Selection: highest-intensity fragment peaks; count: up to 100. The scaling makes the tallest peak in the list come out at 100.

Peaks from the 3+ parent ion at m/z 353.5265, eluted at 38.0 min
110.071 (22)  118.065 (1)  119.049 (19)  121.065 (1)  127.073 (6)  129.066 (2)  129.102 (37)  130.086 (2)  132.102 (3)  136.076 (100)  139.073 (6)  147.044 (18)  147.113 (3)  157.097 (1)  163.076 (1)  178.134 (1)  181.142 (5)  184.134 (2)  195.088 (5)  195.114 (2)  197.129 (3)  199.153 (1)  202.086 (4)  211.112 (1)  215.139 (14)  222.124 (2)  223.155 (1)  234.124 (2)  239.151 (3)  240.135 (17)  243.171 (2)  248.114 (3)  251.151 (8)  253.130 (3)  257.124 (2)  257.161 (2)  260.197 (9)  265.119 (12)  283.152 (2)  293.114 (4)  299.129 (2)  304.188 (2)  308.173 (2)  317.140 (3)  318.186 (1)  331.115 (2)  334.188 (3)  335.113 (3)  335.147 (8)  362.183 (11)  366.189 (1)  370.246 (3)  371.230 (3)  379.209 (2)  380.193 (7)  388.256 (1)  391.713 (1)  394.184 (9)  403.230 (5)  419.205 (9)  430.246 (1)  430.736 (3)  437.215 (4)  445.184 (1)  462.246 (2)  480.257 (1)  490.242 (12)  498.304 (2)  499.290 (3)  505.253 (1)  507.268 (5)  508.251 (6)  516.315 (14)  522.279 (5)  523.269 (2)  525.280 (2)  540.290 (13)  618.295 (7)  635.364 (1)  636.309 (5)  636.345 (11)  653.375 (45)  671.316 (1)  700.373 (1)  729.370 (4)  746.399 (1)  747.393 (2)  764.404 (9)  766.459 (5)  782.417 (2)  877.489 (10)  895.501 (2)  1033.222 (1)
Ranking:
#1 YEIHGAQKI [firm]
Chemical formula: C48H75N13O14; Matched intensity: 51%; Protein match: Tyrosine-protein phosphatase non-receptor type 12 (PTPN12, Q05209); Organism: Homo sapiens; Precursor neutral mass: 1057.558 Da; Order not shown by the fragments: G5-A6
Assigned peaks: 132.10 (y1), 260.20 (y2), 388.26 (y3), 516.32 (y5), 653.38 (y6), 766.46 (y7), 895.50 (y8), 293.11 (b2), 671.32 (b6), 243.17 (y2-NH3), 370.25 (y3-H2O), 371.23 (y3-NH3), 499.29 (y5-NH3), 636.35 (y6-NH3), 877.49 (y8-H2O), 265.12 (a2), 129.07 (int(GA)), 195.09 (int(HG)), 223.16 (int(IH-CO)), 251.15 (int(IH)), 257.12 (int(GAQ)), 257.16 (int(QK)), 308.17 (int(IHG)), 362.18 (int(EIH-H2O)), 379.21 (int(IHGA)), 380.19 (int(EIH)), 394.18 (int(HGAQ)), 437.22 (int(EIHG)), 110.07 (immonium H), 136.08 (immonium Y)

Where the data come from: Derived from Homo sapiens. Sample details: material: primary tumor tissue (large intestine); clinical group: mucinous adenocarcinoma; extract: HLA class I peptides (W6/32 immunoprecipitation). There was no protease digestion in this experiment. Tandem mass spectra were obtained on Orbitrap Ascend.